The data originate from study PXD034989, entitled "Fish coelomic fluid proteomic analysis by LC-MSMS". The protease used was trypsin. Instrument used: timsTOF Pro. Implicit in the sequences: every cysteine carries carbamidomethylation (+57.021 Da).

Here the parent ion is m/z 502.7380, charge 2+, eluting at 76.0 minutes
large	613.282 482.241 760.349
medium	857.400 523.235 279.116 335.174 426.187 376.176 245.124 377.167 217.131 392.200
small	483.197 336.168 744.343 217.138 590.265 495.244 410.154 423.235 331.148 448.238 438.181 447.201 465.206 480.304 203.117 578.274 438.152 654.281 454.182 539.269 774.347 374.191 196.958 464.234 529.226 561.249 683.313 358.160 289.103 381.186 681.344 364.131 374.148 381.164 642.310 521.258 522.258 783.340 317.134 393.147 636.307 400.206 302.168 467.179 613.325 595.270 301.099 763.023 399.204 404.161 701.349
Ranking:
* FPFMFMGK, firm, 99%
Share of listed intensity explained: 57%; Backbone bonds with an ion: 5 of 7; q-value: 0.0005; Residues whose order the peaks leave open: M6-K8
Ion assignments:
  613.28 y(5)
  482.24 y(4)
  760.35 y(6)
  857.40 y(7)
  523.24 b(4)
  279.12 int FM
  335.17 y(3)
  217.13 a(2)
  410.15 int MFM
  464.23 y(4)-H2O
  783.34 b(6)-H2O
  467.18 int MFMG